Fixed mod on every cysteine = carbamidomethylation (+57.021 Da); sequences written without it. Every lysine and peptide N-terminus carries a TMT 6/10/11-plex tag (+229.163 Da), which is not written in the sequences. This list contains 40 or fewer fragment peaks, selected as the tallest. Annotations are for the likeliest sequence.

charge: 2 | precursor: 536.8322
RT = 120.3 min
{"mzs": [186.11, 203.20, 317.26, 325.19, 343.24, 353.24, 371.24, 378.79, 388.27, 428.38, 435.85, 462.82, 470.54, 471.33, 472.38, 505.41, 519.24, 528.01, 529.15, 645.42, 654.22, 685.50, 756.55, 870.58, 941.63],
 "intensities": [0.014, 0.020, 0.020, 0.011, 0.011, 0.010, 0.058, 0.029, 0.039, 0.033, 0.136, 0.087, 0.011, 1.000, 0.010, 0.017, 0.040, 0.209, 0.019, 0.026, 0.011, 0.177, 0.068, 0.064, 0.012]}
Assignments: y2 at 203.20, y3 at 317.26, y4-NH3 at 371.24, y4 at 388.27, b2 at 428.38, prec-H2O++ at 528.01, y7 at 645.42, b5 at 685.50, b6 at 756.55, b7 at 870.58, b8 at 941.63
Best candidate: VVTGVANAL (prob. 99%)
Molecular formula: C45[13C]4H86N11[15N]O14 | Precursor error: +0.7 ppm | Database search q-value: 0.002 | From protein: Hemoglobin fetal subunit beta (P02081) | Protein's organism: Bos taurus | Precursor neutral mass: 1071.650 Da

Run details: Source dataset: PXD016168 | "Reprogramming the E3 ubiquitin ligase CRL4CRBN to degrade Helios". Derived from Homo sapiens. Protein cleavage by trypsin. How were the spectra acquired? On Orbitrap Fusion Lumos, using CID. Fragment masses are of low resolution, good to about 0.5 m/z.